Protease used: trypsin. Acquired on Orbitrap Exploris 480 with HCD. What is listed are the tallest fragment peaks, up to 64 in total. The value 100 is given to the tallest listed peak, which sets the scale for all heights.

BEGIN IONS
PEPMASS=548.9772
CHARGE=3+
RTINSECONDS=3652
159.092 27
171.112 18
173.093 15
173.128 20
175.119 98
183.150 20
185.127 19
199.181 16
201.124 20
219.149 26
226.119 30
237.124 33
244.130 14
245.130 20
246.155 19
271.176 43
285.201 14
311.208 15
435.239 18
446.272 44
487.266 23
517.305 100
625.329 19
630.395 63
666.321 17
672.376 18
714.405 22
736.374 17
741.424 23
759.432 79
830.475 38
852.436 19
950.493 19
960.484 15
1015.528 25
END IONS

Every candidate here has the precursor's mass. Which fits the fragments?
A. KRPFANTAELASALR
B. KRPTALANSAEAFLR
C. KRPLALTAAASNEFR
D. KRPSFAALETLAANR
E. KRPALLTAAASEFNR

A
Matching b and y ions: 9 for A, 2 for B, 3 for C, 2 for D and 2 for E.

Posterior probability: 0.99
Marked peaks: {"y5": 517.31, "y1": 175.12, "y7": 759.43, "y6": 630.40, "y4": 446.27, "y2-NH3": 271.18, "y8": 830.48, "b9": 1015.53, "y7-H2O": 741.42, "b6": 714.41, "internal PF": 245.13, "internal LA": 185.13, "b8-NH3^2": 435.24, "internal TA": 173.09, "b2": 285.20}